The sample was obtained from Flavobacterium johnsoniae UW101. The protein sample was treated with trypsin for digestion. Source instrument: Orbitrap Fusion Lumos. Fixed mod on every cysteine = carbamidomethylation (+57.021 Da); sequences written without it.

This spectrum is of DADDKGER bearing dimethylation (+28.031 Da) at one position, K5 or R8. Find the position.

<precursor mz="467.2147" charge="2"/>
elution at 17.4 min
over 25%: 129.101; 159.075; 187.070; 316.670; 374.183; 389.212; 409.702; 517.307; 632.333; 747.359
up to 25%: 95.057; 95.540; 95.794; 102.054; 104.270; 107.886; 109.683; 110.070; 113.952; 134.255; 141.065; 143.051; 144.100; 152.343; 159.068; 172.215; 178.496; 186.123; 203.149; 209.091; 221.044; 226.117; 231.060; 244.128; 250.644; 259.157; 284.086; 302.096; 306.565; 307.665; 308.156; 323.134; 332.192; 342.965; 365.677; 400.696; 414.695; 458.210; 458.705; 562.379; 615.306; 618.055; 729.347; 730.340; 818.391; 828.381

R8 is the modified position, so the peptide reads DADDKGER[Dimethyl]. The observation of y1 at 203.149, y2 at 332.192 and y3 at 389.212 is consistent with R8 and inconsistent with K5.

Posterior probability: 0.90
Ion assignments: 203.15 is y1 +R[Dimethyl], 332.19 is y2 +E, 389.21 is y3 +G, 517.31 is y4 +K, 259.16 is y4++, 632.33 is y5 +D, 316.67 is y5++, 747.36 is y6 +D, 374.18 is y6++, 818.39 is y7 +A, 409.70 is y7++, 187.07 is b2 +DA, 302.10 is b3 +D, 186.12 is y1-NH3, 250.64 is y4-NH3++, 615.31 is y5-NH3, 307.67 is y5-H2O++, 308.16 is y5-NH3++, 729.35 is y6-H2O, 400.70 is y7-H2O++, 284.09 is b3-H2O, 159.08 is a2, 458.21 is parent-H2O++, 458.71 is parent-NH3++, 231.06 is int. DD, 244.13 is int. DK, 102.05 is imm. E